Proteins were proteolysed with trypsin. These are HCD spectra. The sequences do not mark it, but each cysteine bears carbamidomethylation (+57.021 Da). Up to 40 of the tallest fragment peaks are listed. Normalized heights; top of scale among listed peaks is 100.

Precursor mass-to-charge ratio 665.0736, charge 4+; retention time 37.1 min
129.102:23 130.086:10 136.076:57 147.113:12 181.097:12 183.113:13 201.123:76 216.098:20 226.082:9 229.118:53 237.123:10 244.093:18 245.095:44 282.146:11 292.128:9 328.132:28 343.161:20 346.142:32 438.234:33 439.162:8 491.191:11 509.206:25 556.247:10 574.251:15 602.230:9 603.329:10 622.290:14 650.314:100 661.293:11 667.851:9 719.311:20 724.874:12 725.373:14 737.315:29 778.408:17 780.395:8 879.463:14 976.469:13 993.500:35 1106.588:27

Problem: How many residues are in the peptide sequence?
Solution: 23 residues.

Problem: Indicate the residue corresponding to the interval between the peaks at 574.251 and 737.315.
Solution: Spacing 163.064 -> tyrosine (Y), residue mass 163.063.

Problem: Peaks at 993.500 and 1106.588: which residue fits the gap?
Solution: Gap 113.088: leucine or isoleucine (L/I), residue mass 113.084.

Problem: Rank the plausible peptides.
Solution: VEPM(+15.99)TYLGSSQNEVLNTKPDYQK 99%

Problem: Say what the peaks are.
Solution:
129.102: y1-H2O
130.086: y1-NH3
136.076: imm Y
147.113: y1
201.123: a2
216.098: int(SQ)
226.082: int(NE-H2O)
229.118: b2
244.093: int(NE)
245.095: int(PM(+15.99))
292.128: int(YQ)
328.132: int(PM(+15.99)T-H2O)
343.161: int(NEV)
346.142: int(PM(+15.99)T)
438.234: y3
509.206: int(PM(+15.99)TY)
556.247: b5-H2O
574.251: b5
603.329: y10++
622.290: int(PM(+15.99)TYL)
650.314: y5
667.851: y11++
719.311: b6-H2O
724.874: y12++
725.373: y12++ isotope
737.315: b6
778.408: y6
780.395: y13-NH3++
879.463: y7
976.469: y8-NH3
993.500: y8
1106.588: y9

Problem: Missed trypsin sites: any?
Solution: None were missed.

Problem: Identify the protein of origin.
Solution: Kinetochore-associated protein DSN1 homolog (DSN1, Q9H410), residues 254 to 276.

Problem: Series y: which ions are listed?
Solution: y1, y3, y5, y6, y7, y8, y9, y10, y11 and y12.